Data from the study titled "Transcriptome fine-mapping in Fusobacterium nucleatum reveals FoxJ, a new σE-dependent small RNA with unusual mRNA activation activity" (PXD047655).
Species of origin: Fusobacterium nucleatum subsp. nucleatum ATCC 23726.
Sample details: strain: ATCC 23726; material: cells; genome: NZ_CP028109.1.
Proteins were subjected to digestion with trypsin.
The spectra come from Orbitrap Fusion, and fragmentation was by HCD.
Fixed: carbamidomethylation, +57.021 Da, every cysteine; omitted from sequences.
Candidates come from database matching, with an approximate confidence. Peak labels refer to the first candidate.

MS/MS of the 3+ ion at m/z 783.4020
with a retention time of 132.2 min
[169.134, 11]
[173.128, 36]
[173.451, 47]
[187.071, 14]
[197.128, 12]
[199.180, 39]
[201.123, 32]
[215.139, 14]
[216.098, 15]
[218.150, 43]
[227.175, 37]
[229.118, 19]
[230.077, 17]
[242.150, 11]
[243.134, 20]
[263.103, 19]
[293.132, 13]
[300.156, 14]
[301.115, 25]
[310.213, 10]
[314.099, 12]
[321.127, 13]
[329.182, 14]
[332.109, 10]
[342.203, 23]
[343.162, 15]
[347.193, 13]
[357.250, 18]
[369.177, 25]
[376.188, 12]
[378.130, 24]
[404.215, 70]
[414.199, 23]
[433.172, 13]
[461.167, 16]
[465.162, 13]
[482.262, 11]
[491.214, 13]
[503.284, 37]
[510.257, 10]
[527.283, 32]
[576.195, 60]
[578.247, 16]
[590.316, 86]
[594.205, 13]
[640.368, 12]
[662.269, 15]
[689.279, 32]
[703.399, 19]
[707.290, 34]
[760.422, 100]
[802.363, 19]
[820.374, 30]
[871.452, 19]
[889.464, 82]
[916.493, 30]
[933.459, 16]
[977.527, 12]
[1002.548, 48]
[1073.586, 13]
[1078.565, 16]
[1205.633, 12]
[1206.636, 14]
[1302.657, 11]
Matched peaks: 218.150 is y2 | 347.193 is y3 | 404.215 is y4 | 503.284 is y5 | 590.316 is y6 | 703.399 is y7 | 760.422 is y8 | 889.464 is y9 | 1002.548 is y10 | 1073.586 is y11 | 1302.657 is y13 | 332.109 is b3 | 594.205 is b5 | 707.290 is b6 | 820.374 is b7 | 933.459 is b8 | 201.123 is y2-NH3 | 329.182 is y3-H2O | 871.452 is y9-H2O | 314.099 is b3-H2O | 461.167 is b4-H2O | 576.195 is b5-H2O | 689.279 is b6-H2O | 802.363 is b7-H2O | 187.071 is internal EG | 199.180 is internal LI-CO | 215.139 is internal LE-CO | 227.175 is internal LI | 229.118 is internal DL | 230.077 is internal DN | 243.134 is internal LE | 263.103 is internal DF | 300.156 is internal LEG | 301.115 is internal DNA | 342.203 is internal DLI | 343.162 is internal LDN | 376.188 is internal FDL | 378.130 is internal DFD | 414.199 is internal LDNA | 465.162 is internal SDFD | 491.214 is internal DFDL
Peptide matches: {"ESDFDLILLDNALEGISVGEAK": 0.99}
Formula: C103H166N24O38
Intensity explained: 74%
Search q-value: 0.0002
Source protein: Sigma-54 interaction domain protein (atoC, D5RBS7)
Residues: 43-64
Protein's organism: Fusobacterium nucleatum
Order not shown by the fragments: E1-D3, F4-D5, D10-N11, A21-K22